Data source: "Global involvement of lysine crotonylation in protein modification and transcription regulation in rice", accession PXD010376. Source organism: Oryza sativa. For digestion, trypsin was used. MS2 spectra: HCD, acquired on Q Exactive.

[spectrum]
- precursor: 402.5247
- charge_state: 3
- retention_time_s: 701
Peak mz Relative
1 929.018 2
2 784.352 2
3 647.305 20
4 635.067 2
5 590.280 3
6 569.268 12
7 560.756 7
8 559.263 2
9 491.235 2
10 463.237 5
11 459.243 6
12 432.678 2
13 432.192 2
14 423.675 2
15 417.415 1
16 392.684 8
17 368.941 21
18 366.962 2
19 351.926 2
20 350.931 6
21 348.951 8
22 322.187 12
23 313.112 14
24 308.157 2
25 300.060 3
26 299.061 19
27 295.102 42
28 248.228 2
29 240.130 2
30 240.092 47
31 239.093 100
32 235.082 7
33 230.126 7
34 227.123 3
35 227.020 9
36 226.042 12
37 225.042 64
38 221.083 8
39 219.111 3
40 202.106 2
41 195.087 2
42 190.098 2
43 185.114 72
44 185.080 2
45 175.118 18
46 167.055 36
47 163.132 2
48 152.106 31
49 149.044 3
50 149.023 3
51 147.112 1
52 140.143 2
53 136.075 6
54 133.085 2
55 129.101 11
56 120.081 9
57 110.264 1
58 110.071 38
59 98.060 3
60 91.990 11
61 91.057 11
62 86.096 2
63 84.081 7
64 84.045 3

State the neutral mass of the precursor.
The m/z less the proton mass (1.00728), all multiplied by 3, is 1204.552 Da.

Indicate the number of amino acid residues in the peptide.
The peptide is 9 residues long.

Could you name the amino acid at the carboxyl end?
R (arginine).

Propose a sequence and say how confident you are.
[Gln->pyro-Glu]-QK[Crotonyl]NHGMHFR 99%

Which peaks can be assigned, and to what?
84.045  a1
110.071  imm H
120.081  imm F
175.118  y1
230.126  y3(2+)
308.157  b2
322.187  y2
392.684  y6(2+)
459.243  y3
559.263  b4
590.280  y4
647.305  y5
784.352  y6

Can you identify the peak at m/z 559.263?
m/z 559.263: b4, the first 4 residues (QKNH), charge 1+.